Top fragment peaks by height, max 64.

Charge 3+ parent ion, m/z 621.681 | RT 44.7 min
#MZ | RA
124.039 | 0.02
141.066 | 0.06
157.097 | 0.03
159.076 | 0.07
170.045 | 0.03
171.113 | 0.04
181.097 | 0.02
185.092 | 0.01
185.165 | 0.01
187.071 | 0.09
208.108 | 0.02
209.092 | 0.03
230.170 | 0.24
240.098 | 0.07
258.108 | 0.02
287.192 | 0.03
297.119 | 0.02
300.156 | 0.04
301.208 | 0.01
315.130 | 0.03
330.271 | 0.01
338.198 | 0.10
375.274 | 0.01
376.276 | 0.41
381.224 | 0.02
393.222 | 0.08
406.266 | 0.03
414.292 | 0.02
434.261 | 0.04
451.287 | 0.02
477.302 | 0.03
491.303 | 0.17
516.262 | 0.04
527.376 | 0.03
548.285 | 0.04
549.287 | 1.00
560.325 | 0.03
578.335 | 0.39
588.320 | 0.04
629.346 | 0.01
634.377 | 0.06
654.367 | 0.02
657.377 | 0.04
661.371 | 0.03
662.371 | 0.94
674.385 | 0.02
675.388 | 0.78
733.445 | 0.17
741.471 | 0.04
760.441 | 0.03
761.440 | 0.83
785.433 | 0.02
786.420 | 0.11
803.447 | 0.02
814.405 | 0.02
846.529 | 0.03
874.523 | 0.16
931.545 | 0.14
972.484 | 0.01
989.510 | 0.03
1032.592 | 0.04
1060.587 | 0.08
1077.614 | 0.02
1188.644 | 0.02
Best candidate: [TMT6plex]-GFDLVLGEQPSDK[TMT6plex] (confident)
Modified residues: a TMT 6/10/11-plex tag on the N-terminus and a TMT 6/10/11-plex tag on K13 | Elemental formula: C78[13C]8H137N17[15N]2O26 | Bonds covered: 12 of 12 | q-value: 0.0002 | From protein: RCG46046 (Astn1, A6ID38) | Taxon: Rattus norvegicus | Neutral mass: 1862.021 Da | Order taken from the database: none
Annotated peaks: 157.097 -> int(PS-CO); 159.076 -> int(GE-CO); 171.113 -> int(LG); 185.092 -> int(PS); 187.071 -> int(GE); 230.170 -> tag ion; 240.098 -> int(EQ-H2O); 258.108 -> int(EQ); 287.192 -> b1; 297.119 -> int(GEQ-H2O); 300.156 -> int(LGE); 315.130 -> int(GEQ); 338.198 -> y4++; 376.276 -> y1; 393.222 -> y5-H2O++; 406.266 -> a2; 434.261 -> b2; 491.303 -> y2; 549.287 -> b3; 560.325 -> y3-H2O; 578.335 -> y3; 634.377 -> a4; 657.377 -> y4-H2O; 662.371 -> b4; 675.388 -> y4; 733.445 -> a5; 761.440 -> b5; 785.433 -> y5-H2O; 786.420 -> y5-NH3; 803.447 -> y5; 846.529 -> a6; 874.523 -> b6; 931.545 -> b7; 972.484 -> y7-NH3; 989.510 -> y7; 1032.592 -> a8; 1060.587 -> b8; 1188.644 -> b9

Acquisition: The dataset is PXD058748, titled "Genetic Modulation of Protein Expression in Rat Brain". This sample is of Rattus norvegicus origin. Sample details: material: whole brain. The protease used was trypsin. Data were collected with HCD fragmentation on Orbitrap Fusion.